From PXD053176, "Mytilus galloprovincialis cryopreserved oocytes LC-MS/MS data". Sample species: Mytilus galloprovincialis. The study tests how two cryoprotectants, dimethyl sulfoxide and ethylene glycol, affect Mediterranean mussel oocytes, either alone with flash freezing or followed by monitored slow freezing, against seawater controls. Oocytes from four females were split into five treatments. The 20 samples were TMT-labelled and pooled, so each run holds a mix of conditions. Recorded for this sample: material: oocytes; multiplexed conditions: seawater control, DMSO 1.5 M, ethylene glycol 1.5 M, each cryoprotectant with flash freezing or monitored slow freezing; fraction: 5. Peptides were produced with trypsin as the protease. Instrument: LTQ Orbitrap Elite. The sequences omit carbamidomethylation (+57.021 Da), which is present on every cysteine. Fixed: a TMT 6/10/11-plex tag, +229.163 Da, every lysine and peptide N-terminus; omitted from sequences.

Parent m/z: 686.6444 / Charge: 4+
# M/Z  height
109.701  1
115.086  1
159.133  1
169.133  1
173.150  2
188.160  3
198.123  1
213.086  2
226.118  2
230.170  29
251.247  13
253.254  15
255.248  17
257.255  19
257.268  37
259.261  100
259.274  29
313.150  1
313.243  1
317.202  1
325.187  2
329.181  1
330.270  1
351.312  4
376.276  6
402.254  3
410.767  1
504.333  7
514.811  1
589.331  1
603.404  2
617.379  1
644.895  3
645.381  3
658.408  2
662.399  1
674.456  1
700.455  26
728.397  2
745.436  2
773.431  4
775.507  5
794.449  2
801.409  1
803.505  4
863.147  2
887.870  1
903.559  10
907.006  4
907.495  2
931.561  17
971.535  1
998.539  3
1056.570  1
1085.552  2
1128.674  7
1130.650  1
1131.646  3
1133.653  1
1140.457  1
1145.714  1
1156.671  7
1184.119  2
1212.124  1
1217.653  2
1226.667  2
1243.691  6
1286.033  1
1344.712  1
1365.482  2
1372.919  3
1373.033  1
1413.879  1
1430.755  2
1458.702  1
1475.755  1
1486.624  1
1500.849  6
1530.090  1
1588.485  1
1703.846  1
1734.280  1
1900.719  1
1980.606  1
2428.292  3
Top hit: SKEQPQSPDACKPVQK [0.99]
Formula: C108[13C]16H207N27[15N]4O35S | Precursor mass error: -0.9 ppm | Intensity explained: 30% | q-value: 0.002 | From protein: Vitellogenin (MGAL_10B083961, A0A8B6F3S5) | Taxon: Mytilus galloprovincialis | Order not fixed by the main ion series: P8-D9, A10-K12
Labelled peaks: intact tag = 230.170, int PQS = 313.150, b1 = 317.202, int PVQ = 325.187, y1 = 376.276, b3 2+ = 402.254, y2 = 504.333, b5 2+ = 514.811, int ACK = 589.331, y3 = 603.404, y7 2+ = 644.895, b2 = 674.456, y4 = 700.455, b9 2+ = 728.397, a3 = 775.507, y10 2+ = 794.449, int PDACK = 801.409, b3 = 803.505, y12 2+ = 907.006, b4 = 931.561, a6 = 1128.674, b6 = 1156.671, b7-NH3 = 1226.667, y9 = 1500.849